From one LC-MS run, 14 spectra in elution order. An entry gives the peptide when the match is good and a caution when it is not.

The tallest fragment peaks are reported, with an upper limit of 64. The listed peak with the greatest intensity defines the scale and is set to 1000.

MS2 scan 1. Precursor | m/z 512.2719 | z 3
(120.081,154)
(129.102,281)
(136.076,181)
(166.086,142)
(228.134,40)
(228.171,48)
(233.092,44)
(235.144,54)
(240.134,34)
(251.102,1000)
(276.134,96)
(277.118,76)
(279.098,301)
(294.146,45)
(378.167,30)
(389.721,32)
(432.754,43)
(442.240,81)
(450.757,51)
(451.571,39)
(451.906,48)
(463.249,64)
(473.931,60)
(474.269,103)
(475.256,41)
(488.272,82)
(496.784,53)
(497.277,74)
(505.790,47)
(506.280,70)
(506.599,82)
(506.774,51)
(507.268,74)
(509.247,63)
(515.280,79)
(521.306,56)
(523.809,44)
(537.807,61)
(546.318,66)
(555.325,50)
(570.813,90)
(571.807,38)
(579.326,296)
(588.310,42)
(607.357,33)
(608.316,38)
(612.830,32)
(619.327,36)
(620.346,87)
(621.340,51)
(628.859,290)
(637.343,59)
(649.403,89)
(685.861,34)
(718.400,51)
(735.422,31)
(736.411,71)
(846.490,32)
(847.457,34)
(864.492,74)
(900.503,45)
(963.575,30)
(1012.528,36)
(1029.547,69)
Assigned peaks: 166.086 is y1 +F, 294.146 is y2 +Q, 521.306 is y4 +KV, 649.403 is y5 +K, 900.503 is y8 +GGH, 450.757 is y8^2+, 1029.547 is y9 +E, 515.280 is y9^2+, 579.326 is y10^2+ +K, 628.859 is y11^2+ +V, 473.931 is y12^3+ +Y, 279.098 is b2 +DY, 378.167 is b3 +V, 571.807 is b10^2+, 621.340 is b11^2+ +V, 276.134 is y2-H2O, 277.118 is y2-NH3, 442.240 is y8-NH3^2+, 1012.528 is y9-NH3, 570.813 is y10-NH3^2+, 620.346 is y11-NH3^2+, 612.830 is b11-NH3^2+, 251.102 is a2, 506.599 is p-NH3^3+, 228.134 is int(VQ), 228.171 is int(VK), 120.081 is Imm-F, 136.076 is Imm-Y, 474.269 is y12^3+ 13C
Candidate peptides:
  DYVKEGGHKKVQF: secure

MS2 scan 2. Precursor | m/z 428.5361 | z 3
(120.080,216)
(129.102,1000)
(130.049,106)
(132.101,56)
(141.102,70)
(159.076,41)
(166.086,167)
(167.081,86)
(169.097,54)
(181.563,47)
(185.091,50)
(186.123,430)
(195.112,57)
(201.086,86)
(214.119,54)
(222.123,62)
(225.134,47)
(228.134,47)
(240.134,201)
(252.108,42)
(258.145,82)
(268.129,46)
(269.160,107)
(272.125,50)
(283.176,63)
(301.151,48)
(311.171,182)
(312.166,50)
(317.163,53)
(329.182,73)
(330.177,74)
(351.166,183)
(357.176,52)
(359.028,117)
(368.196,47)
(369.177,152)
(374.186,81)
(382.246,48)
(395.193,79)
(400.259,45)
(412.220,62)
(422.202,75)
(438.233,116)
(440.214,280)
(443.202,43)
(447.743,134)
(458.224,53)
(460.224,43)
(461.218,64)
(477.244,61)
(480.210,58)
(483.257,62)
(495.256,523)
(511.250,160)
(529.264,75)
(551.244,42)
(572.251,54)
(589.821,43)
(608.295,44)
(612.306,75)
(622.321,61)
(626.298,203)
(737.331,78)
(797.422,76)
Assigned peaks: 166.086 is y1 +F, 438.233 is y4 +KGS, 495.256 is y5 +G, 626.298 is y6 +M, 258.145 is b2 +EK, 458.224 is b4 +EA, 529.264 is b5 +A, 477.244 is y5-H2O, 737.331 is y7-H2O, 240.134 is b2-H2O, 369.177 is b3-H2O, 185.091 is b3-H2O^2+, 440.214 is b4-H2O, 511.250 is b5-H2O, 551.244 is b11-NH3^2+, 272.125 is int(EAA), 311.171 is int(KEA-H2O), 317.163 is int(MGK), 329.182 is int(KEA), 330.177 is int(GKGS), 374.186 is int(MGKG), 120.080 is Imm-F
Candidate peptides:
  EKEAAEMGKGSF: secure

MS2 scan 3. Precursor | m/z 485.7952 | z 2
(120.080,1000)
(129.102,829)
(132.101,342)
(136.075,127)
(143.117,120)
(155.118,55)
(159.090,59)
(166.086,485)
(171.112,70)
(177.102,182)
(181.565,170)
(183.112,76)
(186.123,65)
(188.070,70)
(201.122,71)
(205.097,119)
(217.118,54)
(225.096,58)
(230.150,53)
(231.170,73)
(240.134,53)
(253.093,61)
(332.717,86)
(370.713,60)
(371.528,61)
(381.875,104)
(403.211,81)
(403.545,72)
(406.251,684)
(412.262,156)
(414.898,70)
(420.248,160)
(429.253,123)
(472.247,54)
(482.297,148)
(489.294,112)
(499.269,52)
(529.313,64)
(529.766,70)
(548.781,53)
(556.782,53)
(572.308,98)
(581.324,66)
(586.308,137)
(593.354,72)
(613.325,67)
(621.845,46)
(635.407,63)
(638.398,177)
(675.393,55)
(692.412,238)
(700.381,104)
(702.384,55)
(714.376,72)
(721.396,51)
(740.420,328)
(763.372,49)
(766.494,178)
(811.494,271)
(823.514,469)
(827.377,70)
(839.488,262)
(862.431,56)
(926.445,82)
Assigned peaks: 132.101 is y1 +L, 231.170 is y2 +V, 482.297 is y5 +PPG, 638.398 is y6 +R, 766.494 is y7 +K, 823.514 is y8 +G, 412.262 is y8^2+, 205.097 is b2 +FG, 489.294 is b4 +KR, 740.420 is b7 +PPG, 370.713 is b7^2+, 839.488 is b8 +V, 420.248 is b8^2+, 177.102 is a2, 811.494 is a8, 120.080 is Imm-F
Candidate peptides:
  FGKRPPGVL: secure

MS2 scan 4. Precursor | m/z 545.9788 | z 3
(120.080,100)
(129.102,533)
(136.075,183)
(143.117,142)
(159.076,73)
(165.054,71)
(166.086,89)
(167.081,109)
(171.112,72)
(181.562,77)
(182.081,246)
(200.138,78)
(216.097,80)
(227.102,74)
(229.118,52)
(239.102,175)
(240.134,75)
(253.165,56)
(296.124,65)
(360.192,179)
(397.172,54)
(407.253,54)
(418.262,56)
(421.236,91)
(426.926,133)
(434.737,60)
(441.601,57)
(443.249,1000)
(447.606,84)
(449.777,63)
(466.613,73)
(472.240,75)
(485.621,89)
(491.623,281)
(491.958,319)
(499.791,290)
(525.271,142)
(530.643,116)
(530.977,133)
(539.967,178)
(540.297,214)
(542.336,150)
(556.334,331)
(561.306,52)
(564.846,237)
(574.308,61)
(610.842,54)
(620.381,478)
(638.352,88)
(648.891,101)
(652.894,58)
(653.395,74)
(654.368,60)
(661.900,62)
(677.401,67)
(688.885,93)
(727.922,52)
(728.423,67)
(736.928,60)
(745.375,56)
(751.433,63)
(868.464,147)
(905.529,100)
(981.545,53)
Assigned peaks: 182.081 is y1 +Y, 239.102 is y2 +G, 296.124 is y3 +G, 397.172 is y4 +T, 525.271 is y5 +K, 638.352 is y6 +I, 751.433 is y7 +I, 443.249 is b8^2+, 499.791 is b9^2+ +I, 556.334 is b10^2+ +I, 620.381 is b11^2+ +K, 727.922 is b14^2+ +TGG, 253.165 is b2-NH3, 654.368 is b6-NH3, 868.464 is b8-NH3, 434.737 is b8-NH3^2+, 981.545 is b9-NH3, 661.900 is b12-H2O^2+, 539.967 is p-H2O^3+, 540.297 is p-NH3^3+, 159.076 is int(TG), 216.097 is int(TGG), 229.118 is int(DI), 136.075 is Imm-Y, 728.423 is b14^2+ 13C
Candidate peptides:
  IRGRTSVDIIKTGGY: secure

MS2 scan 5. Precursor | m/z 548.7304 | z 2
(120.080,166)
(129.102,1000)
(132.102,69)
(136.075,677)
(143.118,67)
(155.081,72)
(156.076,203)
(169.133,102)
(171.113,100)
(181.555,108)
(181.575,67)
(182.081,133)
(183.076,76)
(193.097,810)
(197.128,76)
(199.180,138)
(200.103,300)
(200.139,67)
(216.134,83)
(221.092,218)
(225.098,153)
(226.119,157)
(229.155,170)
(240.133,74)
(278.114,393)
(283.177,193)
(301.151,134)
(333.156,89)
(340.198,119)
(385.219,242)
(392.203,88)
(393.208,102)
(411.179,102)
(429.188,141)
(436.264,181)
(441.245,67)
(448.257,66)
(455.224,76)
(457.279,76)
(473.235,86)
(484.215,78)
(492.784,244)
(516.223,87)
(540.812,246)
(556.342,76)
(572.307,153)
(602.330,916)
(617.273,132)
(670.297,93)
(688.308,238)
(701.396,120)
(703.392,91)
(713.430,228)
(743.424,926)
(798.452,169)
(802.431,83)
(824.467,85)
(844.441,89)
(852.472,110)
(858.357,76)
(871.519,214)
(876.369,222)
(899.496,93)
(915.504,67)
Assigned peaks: 429.188 is y3 +HSW, 516.223 is y4 +S, 617.273 is y5 +T, 688.308 is y6 +A, 876.369 is y8 +GM, 221.092 is b2 +GY, 278.114 is b3 +G, 411.179 is y3-H2O, 670.297 is y6-H2O, 858.357 is y8-H2O, 193.097 is a2, 136.075 is Imm-Y
Candidate peptides:
  GYGMATSHSW: secure

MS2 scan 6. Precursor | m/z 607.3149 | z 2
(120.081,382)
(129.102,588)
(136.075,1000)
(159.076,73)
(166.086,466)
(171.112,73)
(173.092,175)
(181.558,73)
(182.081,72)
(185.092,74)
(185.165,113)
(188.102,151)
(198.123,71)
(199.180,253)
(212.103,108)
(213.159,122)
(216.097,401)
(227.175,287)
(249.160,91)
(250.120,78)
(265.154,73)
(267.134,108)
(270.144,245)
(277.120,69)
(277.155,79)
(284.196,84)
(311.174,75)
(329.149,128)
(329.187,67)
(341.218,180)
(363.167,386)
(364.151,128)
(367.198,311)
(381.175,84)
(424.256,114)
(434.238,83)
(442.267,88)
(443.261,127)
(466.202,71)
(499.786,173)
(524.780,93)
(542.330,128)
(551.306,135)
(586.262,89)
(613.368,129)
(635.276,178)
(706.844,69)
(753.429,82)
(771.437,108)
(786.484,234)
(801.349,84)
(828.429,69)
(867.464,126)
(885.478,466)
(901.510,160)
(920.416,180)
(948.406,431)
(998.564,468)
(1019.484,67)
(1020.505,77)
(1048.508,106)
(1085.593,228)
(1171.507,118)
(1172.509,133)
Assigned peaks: 166.086 is y1 +F, 329.149 is y2 +Y, 443.261 is b4, 542.330 is b5 +V, 613.368 is b6 +A, 771.437 is b8 +GT, 885.478 is b9 +N, 524.780 is b10^2+ +Y, 198.123 is b2-H2O, 753.429 is b8-H2O, 867.464 is b9-H2O, 434.238 is b9-H2O^2+, 120.081 is Imm-F, 136.075 is Imm-Y
Candidate peptides:
  KSQVVAGTNYF: secure

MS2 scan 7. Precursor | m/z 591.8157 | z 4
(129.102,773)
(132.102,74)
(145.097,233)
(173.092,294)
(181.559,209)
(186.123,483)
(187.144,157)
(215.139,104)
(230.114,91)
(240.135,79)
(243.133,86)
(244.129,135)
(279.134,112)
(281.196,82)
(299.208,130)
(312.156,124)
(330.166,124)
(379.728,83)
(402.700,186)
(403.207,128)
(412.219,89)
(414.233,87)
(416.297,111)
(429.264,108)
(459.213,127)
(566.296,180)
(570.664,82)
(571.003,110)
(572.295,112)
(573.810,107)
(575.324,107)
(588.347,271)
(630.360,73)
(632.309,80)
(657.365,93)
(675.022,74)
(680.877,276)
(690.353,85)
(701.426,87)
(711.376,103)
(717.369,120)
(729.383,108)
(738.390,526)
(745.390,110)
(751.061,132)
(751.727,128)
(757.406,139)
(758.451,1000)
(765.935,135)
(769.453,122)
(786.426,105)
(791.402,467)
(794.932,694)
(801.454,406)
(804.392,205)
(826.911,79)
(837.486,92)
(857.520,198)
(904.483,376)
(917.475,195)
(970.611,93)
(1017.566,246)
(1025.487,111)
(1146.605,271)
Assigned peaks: 566.296 is y4, 412.219 is y6^2+ +EK, 1025.487 is y8 +SD, 826.911 is y14^2+, 717.369 is y18^3+, 751.061 is y19^3+ +T, 215.139 is b2 +LT, 414.233 is b11^3+, 403.207 is y6-H2O^2+, 187.144 is a2
Candidate peptides:
  LTQLQKEVGKDVSDEKLRDY: probable

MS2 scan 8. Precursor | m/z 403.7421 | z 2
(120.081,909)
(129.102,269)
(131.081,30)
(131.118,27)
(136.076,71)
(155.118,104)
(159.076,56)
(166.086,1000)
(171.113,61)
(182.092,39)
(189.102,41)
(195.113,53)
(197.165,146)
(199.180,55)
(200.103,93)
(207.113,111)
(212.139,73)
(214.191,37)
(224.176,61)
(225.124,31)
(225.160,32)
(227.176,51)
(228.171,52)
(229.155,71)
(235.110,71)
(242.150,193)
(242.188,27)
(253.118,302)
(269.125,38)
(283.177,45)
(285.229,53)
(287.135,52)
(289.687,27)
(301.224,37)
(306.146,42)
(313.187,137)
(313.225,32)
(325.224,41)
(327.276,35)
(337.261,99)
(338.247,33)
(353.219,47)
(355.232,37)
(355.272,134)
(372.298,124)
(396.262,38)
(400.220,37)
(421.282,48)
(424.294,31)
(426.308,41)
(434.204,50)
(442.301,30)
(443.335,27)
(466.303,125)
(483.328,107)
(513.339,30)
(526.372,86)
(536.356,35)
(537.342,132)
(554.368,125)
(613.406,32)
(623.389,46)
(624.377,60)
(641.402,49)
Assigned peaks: 166.086 is y1 +F, 253.118 is y2 +S, 242.188 is b2 +KL, 355.272 is b3 +L, 483.328 is b4 +Q, 554.368 is b5 +A, 641.402 is b6 +S, 235.110 is y2-H2O, 306.146 is y3-H2O, 434.204 is y4-H2O, 224.176 is b2-H2O, 225.160 is b2-NH3, 337.261 is b3-H2O, 338.247 is b3-NH3, 466.303 is b4-NH3, 536.356 is b5-H2O, 537.342 is b5-NH3, 623.389 is b6-H2O, 624.377 is b6-NH3, 214.191 is a2, 327.276 is a3, 526.372 is a5, 613.406 is a6, 131.081 is int(AS-CO), 159.076 is int(AS), 199.180 is int(LL-CO), 200.103 is int(QA), 227.176 is int(LL), 242.150 is int(LQ), 269.125 is int(QAS-H2O), 287.135 is int(QAS), 313.187 is int(LQA), 355.232 is int(LLQ), 400.220 is int(LQAS), 120.081 is Imm-F
Candidate peptides:
  KLLQASF: secure

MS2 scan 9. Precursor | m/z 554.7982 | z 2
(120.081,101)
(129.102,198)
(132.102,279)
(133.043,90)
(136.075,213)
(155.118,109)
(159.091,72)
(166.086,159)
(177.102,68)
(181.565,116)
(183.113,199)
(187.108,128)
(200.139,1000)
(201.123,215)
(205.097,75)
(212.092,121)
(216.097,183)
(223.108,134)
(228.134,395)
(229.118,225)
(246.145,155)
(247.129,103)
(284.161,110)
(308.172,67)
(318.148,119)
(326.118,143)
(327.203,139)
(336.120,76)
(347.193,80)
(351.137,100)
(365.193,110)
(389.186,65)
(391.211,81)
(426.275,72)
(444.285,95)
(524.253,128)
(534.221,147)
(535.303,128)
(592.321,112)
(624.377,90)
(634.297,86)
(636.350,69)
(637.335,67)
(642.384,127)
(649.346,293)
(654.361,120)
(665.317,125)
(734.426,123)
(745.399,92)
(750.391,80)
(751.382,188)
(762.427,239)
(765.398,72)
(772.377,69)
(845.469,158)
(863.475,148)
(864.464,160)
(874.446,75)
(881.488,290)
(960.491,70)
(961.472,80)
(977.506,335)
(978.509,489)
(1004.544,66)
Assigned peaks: 132.102 is y1 +L, 247.129 is y2 +D, 665.317 is y6, 444.285 is b4, 642.384 is b6 +PT, 977.506 is b9 +YGD, 229.118 is y2-H2O, 426.275 is b4-H2O, 624.377 is b6-H2O, 136.075 is Imm-Y
Candidate peptides:
  KLTTPTYGDL: probable
Likely also present: NLVQHGITNL [z=2] - 228.134 is b2, 246.145 is y2, 327.203 is b3, 347.193 is y3, 592.321 is b5, 649.346 is b6, 654.361 is y6, 762.427 is b7, 863.475 is b8, 881.488 is y8

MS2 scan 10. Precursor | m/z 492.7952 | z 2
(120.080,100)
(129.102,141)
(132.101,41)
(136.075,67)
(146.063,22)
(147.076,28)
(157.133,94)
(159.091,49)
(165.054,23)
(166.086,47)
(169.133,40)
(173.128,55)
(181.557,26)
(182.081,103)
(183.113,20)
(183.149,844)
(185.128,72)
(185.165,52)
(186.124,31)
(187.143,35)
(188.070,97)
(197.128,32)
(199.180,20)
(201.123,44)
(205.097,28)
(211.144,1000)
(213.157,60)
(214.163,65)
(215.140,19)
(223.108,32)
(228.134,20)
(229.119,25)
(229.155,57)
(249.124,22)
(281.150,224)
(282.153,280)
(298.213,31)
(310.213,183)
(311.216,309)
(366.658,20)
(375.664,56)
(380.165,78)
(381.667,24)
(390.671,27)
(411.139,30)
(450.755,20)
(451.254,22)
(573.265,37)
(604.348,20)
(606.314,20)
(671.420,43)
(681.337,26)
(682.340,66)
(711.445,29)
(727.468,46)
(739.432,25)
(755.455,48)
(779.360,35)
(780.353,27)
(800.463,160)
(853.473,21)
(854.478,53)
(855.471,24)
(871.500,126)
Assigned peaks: 132.101 is y1 +L, 671.420 is y6, 800.463 is y7 +E, 871.500 is y8 +A, 185.128 is b2 +LA, 739.432 is b7, 853.473 is b8 +N, 228.134 is y2-H2O, 229.119 is y2-NH3, 854.478 is y8-NH3, 157.133 is a2, 711.445 is a7
Candidate peptides:
  LAEGRLVNL: favoured
  LAERLQAAL: outside chance

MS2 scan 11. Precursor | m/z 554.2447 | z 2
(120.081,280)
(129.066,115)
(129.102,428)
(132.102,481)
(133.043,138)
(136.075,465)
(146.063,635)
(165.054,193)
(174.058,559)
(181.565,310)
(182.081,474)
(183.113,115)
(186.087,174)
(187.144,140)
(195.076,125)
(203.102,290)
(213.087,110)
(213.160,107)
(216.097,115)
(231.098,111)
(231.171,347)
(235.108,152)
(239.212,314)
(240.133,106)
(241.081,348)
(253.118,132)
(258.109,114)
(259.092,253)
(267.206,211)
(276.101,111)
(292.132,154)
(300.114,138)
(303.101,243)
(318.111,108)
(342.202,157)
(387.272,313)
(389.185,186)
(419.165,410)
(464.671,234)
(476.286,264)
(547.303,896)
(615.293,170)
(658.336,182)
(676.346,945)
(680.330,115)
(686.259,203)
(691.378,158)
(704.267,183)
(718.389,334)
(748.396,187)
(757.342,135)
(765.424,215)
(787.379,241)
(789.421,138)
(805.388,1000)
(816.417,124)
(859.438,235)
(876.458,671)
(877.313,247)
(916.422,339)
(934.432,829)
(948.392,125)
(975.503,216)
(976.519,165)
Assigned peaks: 132.102 is y1 +L, 231.171 is y2 +V, 387.272 is y3 +R, 547.303 is y4 +C[Carbamidomethyl], 676.346 is y5 +E, 805.388 is y6 +E, 934.432 is y7 +E, 174.058 is b1 +[Acetyl]-M, 303.101 is b2 +E, 877.313 is b6, 213.160 is y2-H2O, 658.336 is y5-H2O, 787.379 is y6-H2O, 916.422 is y7-H2O, 146.063 is a1, 231.098 is int(EE-CO), 241.081 is int(EE-H2O), 259.092 is int(EE), 133.043 is Imm-C(cam)
Candidate peptides:
  [Acetyl]-MEEEC[Carbamidomethyl]RVL: secure

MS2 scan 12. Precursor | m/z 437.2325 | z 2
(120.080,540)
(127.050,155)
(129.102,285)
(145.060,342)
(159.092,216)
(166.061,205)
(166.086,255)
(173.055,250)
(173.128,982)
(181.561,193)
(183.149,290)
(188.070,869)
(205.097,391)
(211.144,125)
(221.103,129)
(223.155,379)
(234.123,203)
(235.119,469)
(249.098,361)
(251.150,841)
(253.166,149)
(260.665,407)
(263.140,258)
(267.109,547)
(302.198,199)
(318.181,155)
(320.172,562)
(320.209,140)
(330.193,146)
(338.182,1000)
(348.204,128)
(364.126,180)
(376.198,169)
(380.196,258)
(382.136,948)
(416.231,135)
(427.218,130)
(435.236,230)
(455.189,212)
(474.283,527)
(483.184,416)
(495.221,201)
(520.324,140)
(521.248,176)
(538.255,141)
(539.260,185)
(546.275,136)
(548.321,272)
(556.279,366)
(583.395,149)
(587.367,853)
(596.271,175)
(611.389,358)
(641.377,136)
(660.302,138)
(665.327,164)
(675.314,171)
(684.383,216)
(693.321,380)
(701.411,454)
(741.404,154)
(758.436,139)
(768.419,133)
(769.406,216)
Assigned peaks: 205.097 is y1 +W, 318.181 is y2 +L, 474.283 is y3 +R, 587.367 is y4 +L, 701.411 is y5 +N, 758.436 is y6 +G, 173.055 is b2 +DG, 556.279 is b5 +NLR, 684.383 is y5-NH3, 741.404 is y6-NH3, 539.260 is b5-NH3, 145.060 is a2, 159.092 is Imm-W
Candidate peptides:
  DGNLRLW: secure

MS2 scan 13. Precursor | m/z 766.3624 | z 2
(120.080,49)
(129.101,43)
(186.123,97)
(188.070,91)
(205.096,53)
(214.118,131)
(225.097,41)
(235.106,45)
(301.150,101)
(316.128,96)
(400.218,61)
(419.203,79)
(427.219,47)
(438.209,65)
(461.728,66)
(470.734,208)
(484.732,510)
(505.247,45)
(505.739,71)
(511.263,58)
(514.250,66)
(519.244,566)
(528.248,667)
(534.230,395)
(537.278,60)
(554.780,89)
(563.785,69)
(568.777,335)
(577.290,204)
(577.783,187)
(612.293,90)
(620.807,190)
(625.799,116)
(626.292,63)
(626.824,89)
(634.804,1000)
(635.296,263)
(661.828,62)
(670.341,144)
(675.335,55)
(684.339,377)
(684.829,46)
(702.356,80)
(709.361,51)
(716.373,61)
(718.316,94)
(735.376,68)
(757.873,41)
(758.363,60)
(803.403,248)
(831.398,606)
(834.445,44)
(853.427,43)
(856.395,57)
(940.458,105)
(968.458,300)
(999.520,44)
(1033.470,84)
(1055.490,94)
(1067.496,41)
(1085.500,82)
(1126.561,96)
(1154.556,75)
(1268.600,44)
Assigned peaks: 205.096 is y1 +W, 856.395 is b7, 1085.500 is b9 +TQ, 316.128 is y2-H2O, 1067.496 is b9-H2O, 120.080 is Imm-F
Candidate peptides:
  LNHTFNETQIEW: probable

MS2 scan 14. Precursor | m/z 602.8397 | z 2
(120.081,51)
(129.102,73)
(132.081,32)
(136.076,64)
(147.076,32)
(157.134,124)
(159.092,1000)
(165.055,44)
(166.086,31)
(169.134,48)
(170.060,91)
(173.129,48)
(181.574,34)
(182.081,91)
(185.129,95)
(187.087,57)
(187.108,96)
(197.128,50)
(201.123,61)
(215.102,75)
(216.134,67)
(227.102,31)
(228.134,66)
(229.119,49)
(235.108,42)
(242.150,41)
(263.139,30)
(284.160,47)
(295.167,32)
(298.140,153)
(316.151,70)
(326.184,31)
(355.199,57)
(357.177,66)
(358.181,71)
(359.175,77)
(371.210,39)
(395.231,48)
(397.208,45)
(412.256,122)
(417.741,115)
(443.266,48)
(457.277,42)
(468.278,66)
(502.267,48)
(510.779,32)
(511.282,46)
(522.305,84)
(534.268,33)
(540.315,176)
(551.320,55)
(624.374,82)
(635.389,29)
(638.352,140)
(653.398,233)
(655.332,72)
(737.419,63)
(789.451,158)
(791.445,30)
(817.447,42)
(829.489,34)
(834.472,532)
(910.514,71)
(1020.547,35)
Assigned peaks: 182.081 is y1 +Y, 295.167 is y2 +L, 551.320 is y4 +KQ, 638.352 is y5 +S, 737.419 is y6 +V, 834.472 is y7 +P, 417.741 is y7^2+, 1020.547 is y8 +W, 510.779 is y8^2+, 185.129 is b2 +AL, 371.210 is b3 +W, 910.514 is b8, 817.447 is y7-NH3, 502.267 is y8-NH3^2+, 157.134 is a2, 169.134 is int(PV-CO), 187.108 is int(VS), 197.128 is int(PV), 216.134 is int(SK), 242.150 is int(QL), 284.160 is int(PVS), 412.256 is int(PVSK), 457.277 is int(SKQL), 540.315 is int(PVSKQ), 653.398 is int(PVSKQL), 136.076 is Imm-Y, 159.092 is Imm-W
Candidate peptides:
  ALWPVSKQLY: secure

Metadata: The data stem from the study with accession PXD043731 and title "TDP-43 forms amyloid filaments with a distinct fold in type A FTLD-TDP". Sample: Homo sapiens. Sarkosyl-insoluble, pronase-treated TDP-43 filaments dissolved in HFIP, reduced, alkylated, chymotrypsin-digested, STAGE-tip fractionated; nanoLC C18 (HSS T3) on Orbitrap Eclipse, DDA HCD MS2. Cleaved with chymotrypsin. MS2 spectra: HCD, acquired on Orbitrap Eclipse.